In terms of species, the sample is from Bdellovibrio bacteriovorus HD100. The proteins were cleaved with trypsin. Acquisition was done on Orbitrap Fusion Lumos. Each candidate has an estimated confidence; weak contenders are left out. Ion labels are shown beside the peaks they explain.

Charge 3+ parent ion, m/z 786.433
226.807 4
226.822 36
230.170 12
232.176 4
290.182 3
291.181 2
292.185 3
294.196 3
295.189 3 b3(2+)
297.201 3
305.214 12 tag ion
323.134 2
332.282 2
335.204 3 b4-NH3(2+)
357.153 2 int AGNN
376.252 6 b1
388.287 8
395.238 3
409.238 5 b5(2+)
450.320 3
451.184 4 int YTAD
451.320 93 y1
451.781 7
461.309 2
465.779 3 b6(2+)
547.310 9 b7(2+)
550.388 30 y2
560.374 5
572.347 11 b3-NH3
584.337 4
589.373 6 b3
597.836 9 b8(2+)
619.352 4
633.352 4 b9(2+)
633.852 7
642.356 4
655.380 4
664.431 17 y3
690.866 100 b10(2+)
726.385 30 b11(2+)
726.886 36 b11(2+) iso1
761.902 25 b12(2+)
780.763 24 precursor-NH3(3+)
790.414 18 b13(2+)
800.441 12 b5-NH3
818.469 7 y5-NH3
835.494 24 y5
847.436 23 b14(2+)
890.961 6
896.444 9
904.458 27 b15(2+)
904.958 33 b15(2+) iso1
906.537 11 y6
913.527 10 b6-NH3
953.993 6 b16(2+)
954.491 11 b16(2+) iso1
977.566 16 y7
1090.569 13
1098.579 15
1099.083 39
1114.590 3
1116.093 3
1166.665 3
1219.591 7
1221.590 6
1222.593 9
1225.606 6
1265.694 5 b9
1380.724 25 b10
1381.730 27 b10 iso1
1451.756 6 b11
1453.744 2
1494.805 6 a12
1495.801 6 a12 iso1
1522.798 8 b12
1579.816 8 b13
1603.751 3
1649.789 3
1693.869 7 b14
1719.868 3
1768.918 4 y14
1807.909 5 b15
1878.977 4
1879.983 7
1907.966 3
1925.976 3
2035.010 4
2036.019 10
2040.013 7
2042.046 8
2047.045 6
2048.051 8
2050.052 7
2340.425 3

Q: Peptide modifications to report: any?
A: Yes. To be listed: a TMTpro tag on the N-terminus and a TMTpro tag on K17.

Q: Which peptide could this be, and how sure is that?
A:
1) [+304.2071]-AGRPMIYTADAAGNNVK[+304.2071], almost certain